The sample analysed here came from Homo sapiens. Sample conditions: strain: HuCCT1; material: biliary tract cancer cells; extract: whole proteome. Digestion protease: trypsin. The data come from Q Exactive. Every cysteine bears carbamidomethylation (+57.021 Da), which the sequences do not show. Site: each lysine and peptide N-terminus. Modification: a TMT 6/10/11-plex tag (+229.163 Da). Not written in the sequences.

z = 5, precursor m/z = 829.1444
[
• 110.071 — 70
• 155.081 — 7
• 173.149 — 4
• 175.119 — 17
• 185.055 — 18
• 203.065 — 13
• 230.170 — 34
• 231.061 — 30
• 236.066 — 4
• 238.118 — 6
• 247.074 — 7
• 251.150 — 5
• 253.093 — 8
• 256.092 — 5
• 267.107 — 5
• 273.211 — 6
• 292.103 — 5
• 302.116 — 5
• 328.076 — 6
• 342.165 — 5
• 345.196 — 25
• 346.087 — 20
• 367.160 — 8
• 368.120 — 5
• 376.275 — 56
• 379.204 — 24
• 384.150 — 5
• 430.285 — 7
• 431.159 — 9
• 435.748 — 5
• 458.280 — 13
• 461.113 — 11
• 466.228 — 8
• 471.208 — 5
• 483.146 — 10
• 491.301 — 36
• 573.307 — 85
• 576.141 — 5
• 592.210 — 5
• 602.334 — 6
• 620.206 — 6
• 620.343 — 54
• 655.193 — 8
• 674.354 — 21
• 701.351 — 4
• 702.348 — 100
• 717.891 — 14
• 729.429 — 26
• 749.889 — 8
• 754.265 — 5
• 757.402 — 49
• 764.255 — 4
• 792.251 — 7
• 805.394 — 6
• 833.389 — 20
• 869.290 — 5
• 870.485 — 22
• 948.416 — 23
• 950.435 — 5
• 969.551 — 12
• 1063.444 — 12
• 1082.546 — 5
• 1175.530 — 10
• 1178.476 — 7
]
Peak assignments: Imm-H 110.07 | int(PG) 155.08 | int(DD-CO) 203.07 | whole tag 230.17 | int(DD) 231.06 | int(MD) 247.07 | int(LH) 251.15 | int(DH) 253.09 | int(HE) 267.11 | int(PGM(+15.99)) 302.12 | b1 345.20 | int(DDD) 346.09 | int(DHD) 368.12 | y1 376.28 | y4(2+) 379.20 | a2 430.29 | int(PGM(+15.99)E) 431.16 | y5(2+) 435.75 | b2 458.28 | int(DDDD) 461.11 | int(DHDD) 483.15 | y2 491.30 | b3 573.31 | y3-H2O 602.33 | y3 620.34 | a4 674.35 | b4 702.35 | y11-CH4SO(2+) 717.89 | y11(2+) 749.89 | y4 757.40 | a5 805.39 | b5 833.39 | y5 870.49 | b6 948.42 | y6 969.55 | b7 1063.44 | b8 1178.48
ID: DLDEMDDDDDDDDVGDHDDDHPGM(+15.99)EVVLHEDK
Chance of being right: 90%
Calculated mass: 4140.6850 Da | Matched intensity: 81% | Backbone bonds with an ion: 15 of 31 | Protein match: 116 kDa U5 small nuclear ribonucleoprotein component (EFTUD2, Q15029) | Residues: 32-63 | Observed mass: 4140.686 Da